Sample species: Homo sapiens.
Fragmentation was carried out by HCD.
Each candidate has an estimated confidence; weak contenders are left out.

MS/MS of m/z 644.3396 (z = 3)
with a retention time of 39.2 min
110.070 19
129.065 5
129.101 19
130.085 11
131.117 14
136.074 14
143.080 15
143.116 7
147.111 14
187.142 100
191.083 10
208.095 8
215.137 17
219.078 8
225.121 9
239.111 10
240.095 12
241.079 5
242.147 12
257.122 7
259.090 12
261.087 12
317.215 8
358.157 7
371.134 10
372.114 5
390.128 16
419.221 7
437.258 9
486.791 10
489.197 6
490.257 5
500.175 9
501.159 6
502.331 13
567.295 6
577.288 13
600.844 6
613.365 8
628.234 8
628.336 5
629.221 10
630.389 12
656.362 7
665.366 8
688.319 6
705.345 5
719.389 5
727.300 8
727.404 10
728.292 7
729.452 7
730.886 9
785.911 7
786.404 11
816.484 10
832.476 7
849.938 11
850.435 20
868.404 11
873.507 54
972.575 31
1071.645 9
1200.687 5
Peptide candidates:
* TLQQMEEVVGSVQGKAQV (prob. 60%)
Identified fragments:
600.844,y12(2+)
665.366,y13(2+)
730.886,y14(2+)
215.137,b2
785.911,y15-H2O(2+)
786.404,y15-NH3(2+)
849.938,y16-H2O(2+)
850.435,y16-NH3(2+)
187.142,a2